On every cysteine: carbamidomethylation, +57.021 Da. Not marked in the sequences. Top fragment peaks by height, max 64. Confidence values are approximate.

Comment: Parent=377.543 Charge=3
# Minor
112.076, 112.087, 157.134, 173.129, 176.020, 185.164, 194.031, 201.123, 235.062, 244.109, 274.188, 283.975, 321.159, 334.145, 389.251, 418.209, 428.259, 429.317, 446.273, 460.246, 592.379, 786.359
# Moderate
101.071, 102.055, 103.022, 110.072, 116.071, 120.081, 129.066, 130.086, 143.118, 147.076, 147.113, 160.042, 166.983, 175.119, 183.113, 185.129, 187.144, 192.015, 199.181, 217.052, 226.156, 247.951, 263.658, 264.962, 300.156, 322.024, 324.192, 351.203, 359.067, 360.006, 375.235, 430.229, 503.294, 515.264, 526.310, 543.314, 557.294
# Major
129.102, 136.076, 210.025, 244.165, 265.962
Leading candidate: KALEDAGATVR
Chance of being right: 90%
Close rivals: none close
Chemical formula: C47H83N15O17
Calculated monoisotopic mass: 1129.6091 Da
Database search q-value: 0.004
Peak annotations: {"y1": 175.12, "b2-17": 183.11, "b5": 557.29, "y5": 503.29, "y3": 375.24, "imm(E)": 102.06, "y2": 274.19, "y4": 446.27, "imm(R-17)": 112.09, "y4-18": 428.26}

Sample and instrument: Peptides were generated by digestion with trypsin. The instrument used was Orbitrap Fusion. Fragment peaks have been charge-reduced to 1+ wherever their charge could be determined.